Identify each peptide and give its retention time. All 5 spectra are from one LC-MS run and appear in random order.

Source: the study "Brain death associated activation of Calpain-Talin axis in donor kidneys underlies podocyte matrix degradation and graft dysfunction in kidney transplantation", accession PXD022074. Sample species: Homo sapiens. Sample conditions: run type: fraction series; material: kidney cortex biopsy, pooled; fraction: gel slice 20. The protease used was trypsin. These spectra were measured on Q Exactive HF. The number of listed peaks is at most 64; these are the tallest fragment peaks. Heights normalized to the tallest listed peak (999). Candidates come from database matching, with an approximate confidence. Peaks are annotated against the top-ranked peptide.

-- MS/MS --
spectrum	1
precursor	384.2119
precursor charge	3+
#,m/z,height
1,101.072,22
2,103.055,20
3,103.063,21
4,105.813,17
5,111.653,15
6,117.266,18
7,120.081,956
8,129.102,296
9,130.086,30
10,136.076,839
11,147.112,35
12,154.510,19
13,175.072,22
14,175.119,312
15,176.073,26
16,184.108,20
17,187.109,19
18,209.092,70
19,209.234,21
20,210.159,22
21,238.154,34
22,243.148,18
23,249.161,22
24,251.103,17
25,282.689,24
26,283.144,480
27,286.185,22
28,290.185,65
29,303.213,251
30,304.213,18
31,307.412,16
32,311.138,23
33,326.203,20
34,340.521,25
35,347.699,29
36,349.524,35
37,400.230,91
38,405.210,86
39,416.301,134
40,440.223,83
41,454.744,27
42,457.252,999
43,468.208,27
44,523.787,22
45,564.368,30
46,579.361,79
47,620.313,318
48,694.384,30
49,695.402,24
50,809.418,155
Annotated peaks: 175.12: y1 +R | 303.21: y2 +K | 416.30: y3 +I | 579.36: y4 +Y | 290.19: y4(2+) | 694.38: y5 +D | 347.70: y5(2+) | 809.42: y6 +D | 405.21: y6(2+) | 454.74: y7(2+) +V | 243.15: b2 +NK | 286.19: y2-17 | 136.08: imm. Y
Best match: NKVDDYIKR
How sure: firm, 99%
RT (min): 27.2

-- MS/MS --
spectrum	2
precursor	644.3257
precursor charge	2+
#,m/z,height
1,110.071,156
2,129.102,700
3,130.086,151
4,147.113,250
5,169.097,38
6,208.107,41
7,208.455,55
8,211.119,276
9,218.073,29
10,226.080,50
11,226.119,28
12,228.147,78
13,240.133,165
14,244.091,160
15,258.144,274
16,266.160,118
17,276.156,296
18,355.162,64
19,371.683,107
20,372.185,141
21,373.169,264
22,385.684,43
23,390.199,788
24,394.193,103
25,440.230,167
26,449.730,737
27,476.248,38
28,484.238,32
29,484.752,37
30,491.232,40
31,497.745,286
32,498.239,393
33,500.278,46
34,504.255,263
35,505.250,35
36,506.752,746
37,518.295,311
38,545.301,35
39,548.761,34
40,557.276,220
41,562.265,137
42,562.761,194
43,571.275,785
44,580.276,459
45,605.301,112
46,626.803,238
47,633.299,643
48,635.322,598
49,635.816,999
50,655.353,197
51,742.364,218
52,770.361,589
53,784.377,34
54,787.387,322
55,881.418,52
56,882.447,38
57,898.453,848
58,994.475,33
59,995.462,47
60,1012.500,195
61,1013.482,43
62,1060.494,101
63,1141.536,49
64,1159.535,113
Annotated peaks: 147.11: y1 +K | 276.16: y2 +E | 390.20: y3 +N | 518.30: y4 +K | 655.35: y5 +H | 1060.49: y8 +FEE | 228.15: b2 +AR | 504.26: b4 +FE | 633.30: b5 +E | 770.36: b6 +H | 385.68: b6(2+) | 898.45: b7 +K | 449.73: b7(2+) | 1012.50: b8 +N | 506.75: b8(2+) | 1141.54: b9 +E | 571.28: b9(2+) | 129.10: y1-18 | 130.09: y1-17 | 258.14: y2-18 | 372.19: y3-18 | 373.17: y3-17 | 500.28: y4-18 | 211.12: b2-17 | 881.42: b7-17 | 994.48: b8-18 | 995.46: b8-17 | 497.75: b8-18(2+) | 498.24: b8-17(2+) | 562.27: b9-18(2+) | 562.76: b9-17(2+) | 605.30: a5 | 742.36: a6 | 635.32: parent-18(2+) | 635.82: parent-17(2+) | 226.08: NE-18 internal | 244.09: NE internal | 266.16: HK internal | 110.07: imm. H
Best match: ARFEEHKNEK
How sure: firm, 99%
RT (min): 19.0

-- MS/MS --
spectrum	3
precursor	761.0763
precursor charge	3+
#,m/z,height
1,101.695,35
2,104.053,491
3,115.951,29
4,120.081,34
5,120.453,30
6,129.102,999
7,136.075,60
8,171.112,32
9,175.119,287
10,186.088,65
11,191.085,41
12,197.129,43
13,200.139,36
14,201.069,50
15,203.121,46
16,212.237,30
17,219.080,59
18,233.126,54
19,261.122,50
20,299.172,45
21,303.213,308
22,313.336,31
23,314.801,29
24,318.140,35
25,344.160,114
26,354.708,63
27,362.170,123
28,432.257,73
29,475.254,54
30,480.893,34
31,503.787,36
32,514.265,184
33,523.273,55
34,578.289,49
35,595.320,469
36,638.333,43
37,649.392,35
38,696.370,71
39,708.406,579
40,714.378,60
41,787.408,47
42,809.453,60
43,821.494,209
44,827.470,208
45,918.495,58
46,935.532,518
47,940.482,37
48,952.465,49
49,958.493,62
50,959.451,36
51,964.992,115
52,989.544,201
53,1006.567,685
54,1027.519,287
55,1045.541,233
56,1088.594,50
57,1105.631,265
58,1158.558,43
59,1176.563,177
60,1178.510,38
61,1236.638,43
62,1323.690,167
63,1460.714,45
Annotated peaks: 175.12: y1 +R | 303.21: y2 +K | 432.26: y3 +E | 595.32: y4 +Y | 708.41: y5 +L | 354.71: y5(2+) | 821.49: y6 +L | 935.53: y7 +N | 1006.57: y8 +A | 503.79: y8(2+) | 1105.63: y9 +V | 1323.69: y11 +SM | 964.99: y16(2+) | 714.38: b6 | 827.47: b7 +L | 958.49: b8 +M | 1045.54: b9 +S | 523.27: b9(2+) | 1176.56: b10 +M | 638.33: b11(2+) +V | 1460.71: b13 +AN | 787.41: b14(2+) +L | 578.29: y4-17 | 918.50: y7-17 | 989.54: y8-17 | 1088.59: y9-17 | 696.37: b6-18 | 809.45: b7-18 | 940.48: b8-18 | 1027.52: b9-18 | 514.27: b9-18(2+) | 1158.56: b10-18 | 197.13: a2 | 171.11: VA internal | 186.09: AN internal | 191.09: MS-28 internal | 201.07: MS-18 internal | 219.08: MS internal | 233.13: PY-28 internal | 261.12: PY internal | 299.17: ANL internal | 344.16: PYT-18 internal | 362.17: PYT internal | 475.25: PYTL internal | 104.05: imm. M | 136.08: imm. Y
Best match: [-17.0265]-QIKPYTLMSMVANLLYEKR
How sure: firm, 99%
RT (min): 78.6

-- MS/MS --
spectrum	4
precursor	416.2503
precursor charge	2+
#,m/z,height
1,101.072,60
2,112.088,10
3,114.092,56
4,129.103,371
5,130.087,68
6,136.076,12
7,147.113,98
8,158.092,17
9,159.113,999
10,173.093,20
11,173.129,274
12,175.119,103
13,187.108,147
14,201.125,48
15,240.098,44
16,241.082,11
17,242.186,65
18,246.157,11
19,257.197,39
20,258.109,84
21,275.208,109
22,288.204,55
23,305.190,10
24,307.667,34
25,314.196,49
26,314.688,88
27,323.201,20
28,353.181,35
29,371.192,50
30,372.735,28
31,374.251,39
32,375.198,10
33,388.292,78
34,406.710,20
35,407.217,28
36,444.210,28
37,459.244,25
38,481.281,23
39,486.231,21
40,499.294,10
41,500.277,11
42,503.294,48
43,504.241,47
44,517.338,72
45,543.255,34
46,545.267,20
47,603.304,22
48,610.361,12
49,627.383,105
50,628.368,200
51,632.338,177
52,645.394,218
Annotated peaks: 147.11: y1 +K | 275.21: y2 +K | 388.29: y3 +I | 517.34: y4 +E | 645.39: y5 +Q | 323.20: y5(2+) | 372.74: y6(2+) +V | 187.11: b2 +SV | 444.21: b4 +QE | 129.10: y1-18 | 130.09: y1-17 | 257.20: y2-18 | 627.38: y5-18 | 628.37: y5-17 | 314.20: y5-18(2+) | 314.69: y5-17(2+) | 159.11: a2 | 240.10: QE-18 internal | 242.19: IK internal | 258.11: QE internal | 353.18: QEI-18 internal | 371.19: QEI internal | 101.07: imm. Q
Best match: SVQEIKK
How sure: firm, 99%
RT (min): 19.1

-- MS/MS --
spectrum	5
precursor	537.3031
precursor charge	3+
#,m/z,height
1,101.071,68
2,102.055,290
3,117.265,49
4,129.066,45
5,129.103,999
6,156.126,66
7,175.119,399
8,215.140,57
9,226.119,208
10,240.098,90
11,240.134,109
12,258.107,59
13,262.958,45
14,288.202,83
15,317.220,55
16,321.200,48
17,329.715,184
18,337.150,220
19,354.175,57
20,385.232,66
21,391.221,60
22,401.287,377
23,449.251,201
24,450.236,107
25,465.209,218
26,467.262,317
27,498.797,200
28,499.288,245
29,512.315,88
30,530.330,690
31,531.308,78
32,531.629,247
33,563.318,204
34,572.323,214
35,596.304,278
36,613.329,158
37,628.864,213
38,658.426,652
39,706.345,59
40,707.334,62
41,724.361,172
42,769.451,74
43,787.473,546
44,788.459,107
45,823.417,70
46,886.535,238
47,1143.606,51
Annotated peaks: 175.12: y1 +R | 288.20: y2 +L | 401.29: y3 +L | 530.33: y4 +E | 658.43: y5 +K | 329.72: y5(2+) | 787.47: y6 +E | 886.54: y7 +V | 572.32: y9(2+) +EQ | 628.86: y10(2+) +L | 354.18: b3 +[-17.0265]-QNK | 467.26: b4 +L | 596.30: b5 +E | 724.36: b6 +Q | 512.32: y4-18 | 321.20: y5-17(2+) | 769.45: y6-18 | 385.23: y6-18(2+) | 498.80: y8-18(2+) | 499.29: y8-17(2+) | 563.32: y9-18(2+) | 337.15: b3-17 | 449.25: b4-18 | 450.24: b4-17 | 706.35: b6-18 | 707.33: b6-17 | 531.63: parent-17(3+) | 240.10: EQ-18 internal | 258.11: EQ internal | 101.07: imm. Q | 102.06: imm. E
Best match: [-17.0265]-QNKLEQVEKELLR
How sure: firm, 99%
RT (min): 55.3